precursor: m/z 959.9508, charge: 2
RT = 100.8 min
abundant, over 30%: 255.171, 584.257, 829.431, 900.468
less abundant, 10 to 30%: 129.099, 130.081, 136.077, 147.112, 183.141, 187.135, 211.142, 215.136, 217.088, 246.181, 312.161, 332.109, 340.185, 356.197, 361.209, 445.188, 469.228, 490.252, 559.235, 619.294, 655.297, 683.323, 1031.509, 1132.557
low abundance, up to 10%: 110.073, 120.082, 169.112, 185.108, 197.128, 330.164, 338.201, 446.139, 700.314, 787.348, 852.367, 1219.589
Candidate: (ac)-VLTDDNSTMAPLEEDVK
ID confidence: secure
Calculated monoisotopic mass: 1917.8877 Da
Explained intensity: 63%
Cleavages seen: 11 of 16
Measured neutral mass: 1917.887 Da
Order not shown by the fragments: V1-L2, T3-N6, P11-L12
Peak assignments:
  147.112 y1+
  211.142 PL internal
  246.181 y2+
  255.171 b2+
  330.164 LTD internal
  332.109 TDD internal
  340.185 PLE internal
  361.209 y3+
  469.228 PLEE internal
  490.252 y4+
  584.257 PLEED internal
  619.294 y5+
  683.323 PLEEDV internal
  700.314 b6+
  787.348 b7+
  829.431 y7+
  900.468 y8+
  1031.509 y9+
  1132.557 y10+
  1219.589 y11+

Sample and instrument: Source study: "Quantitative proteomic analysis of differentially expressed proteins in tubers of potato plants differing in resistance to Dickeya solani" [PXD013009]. Sample: Solanum tuberosum. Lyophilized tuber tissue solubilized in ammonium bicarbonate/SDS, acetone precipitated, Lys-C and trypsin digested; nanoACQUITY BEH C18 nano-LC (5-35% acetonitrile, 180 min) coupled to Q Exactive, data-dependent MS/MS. Recorded for this sample: material: tuber tissue. Cleavage enzyme: trypsin. Note that the instrument was Q Exactive.